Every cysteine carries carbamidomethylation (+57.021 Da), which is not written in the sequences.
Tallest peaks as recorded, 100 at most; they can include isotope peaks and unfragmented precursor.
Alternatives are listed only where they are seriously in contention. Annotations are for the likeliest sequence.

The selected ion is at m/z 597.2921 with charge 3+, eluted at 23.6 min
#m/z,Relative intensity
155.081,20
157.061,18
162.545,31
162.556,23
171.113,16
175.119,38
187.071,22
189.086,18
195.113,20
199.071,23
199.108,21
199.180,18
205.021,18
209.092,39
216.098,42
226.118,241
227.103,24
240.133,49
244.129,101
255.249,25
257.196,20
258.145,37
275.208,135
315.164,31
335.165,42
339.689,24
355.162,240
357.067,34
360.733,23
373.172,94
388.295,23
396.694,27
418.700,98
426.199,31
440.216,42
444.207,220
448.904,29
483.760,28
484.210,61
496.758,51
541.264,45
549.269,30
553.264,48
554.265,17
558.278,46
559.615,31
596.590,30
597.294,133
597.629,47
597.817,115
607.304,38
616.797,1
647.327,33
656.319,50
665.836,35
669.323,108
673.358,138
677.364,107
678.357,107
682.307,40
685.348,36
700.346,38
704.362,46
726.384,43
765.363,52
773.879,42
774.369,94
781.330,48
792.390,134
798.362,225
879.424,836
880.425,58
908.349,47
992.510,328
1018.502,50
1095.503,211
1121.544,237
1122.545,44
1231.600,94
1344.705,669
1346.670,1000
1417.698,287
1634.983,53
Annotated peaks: 1346.670 y11, 879.424 y7, 992.510 y8, 1417.698 y12, 226.118 b2-H2O, 355.162 b3-H2O, 1121.544 y9, 798.362 b7, 444.207 b4, 1095.503 b10-H2O, 275.208 y2, 792.390 y6, 597.294 prec 3+, 669.323 b6, 677.364 y5, 244.129 b2, 373.172 b3, 774.369 y6-H2O, 1231.600 y10-H2O, 880.425 y7 isotope, 765.363 y13-NH3 2+, 496.758 y8 2+, 240.133 internal KE-H2O, 781.330 b7-NH3, 597.629 prec 3+ isotope, 541.264 b5, 1122.545 y9 isotope, 773.879 y13 2+, 440.216 y7 2+, 335.165 b6 2+, 700.346 y12-H2O 2+, 258.145 internal KE, 426.199 b4-H2O, 396.694 y6 2+, 227.103 b2-NH3, 388.295 y3, 257.196 y2-H2O, 616.797 y10-NH3 2+
ID: DKEAPQELSDCELKK, confident
Modifications: only the fixed ones; Formula: C74H124N20O29S; Precursor error: -1.1 ppm; Explained intensity: 70%; Backbone bonds with an ion: 11 of 14; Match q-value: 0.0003; Protein: Uncharacterized protein LOC113106193 isoform X1 (LOC113106193, A0A6P6PRD9); Residues whose order the peaks leave open: D1-K2, C11-E12

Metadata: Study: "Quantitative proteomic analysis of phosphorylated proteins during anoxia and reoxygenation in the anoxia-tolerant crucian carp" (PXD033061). Sampled organism(s): Carassius carassius. The sample: material: brain; extract: phosphopeptides (TiO2 enrichment). Proteolytic enzyme: trypsin. These spectra were measured on Q Exactive.